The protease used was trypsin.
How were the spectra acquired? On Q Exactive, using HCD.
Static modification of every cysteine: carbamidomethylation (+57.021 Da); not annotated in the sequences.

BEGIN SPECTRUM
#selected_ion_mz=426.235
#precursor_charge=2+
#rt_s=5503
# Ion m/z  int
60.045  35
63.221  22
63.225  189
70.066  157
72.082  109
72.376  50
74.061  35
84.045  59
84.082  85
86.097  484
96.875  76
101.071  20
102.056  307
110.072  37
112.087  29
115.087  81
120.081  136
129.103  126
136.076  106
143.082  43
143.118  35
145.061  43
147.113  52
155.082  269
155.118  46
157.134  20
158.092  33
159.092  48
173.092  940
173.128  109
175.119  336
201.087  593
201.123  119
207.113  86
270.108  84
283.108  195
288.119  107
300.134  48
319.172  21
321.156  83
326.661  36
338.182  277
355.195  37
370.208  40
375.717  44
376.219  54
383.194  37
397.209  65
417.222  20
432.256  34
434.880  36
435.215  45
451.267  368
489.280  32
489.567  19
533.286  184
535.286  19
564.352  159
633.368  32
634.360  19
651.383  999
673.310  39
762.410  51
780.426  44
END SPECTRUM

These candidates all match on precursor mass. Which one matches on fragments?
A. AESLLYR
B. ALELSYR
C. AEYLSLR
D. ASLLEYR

Answer: A
b and y ion matches: 8 for A, 3 for B, 4 for C and 3 for D.

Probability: 0.99
Ions assigned: 175.12 y1, 338.18 y2, 451.27 y3, 564.35 y4, 651.38 y5, 780.43 y6, 201.09 b2, 288.12 b3, 158.09 y1-NH3, 321.16 y2-NH3, 633.37 y5-H2O, 634.36 y5-NH3, 762.41 y6-H2O, 270.11 b3-H2O, 383.19 b4-H2O, 173.09 a2, 173.13 internal SL-CO, 201.12 internal SL, 60.05 Imm-S, 84.05 Imm-E-H2O, 86.10 Imm-L/I, 102.06 Imm-E, 112.09 Imm-R-NH3, 136.08 Imm-Y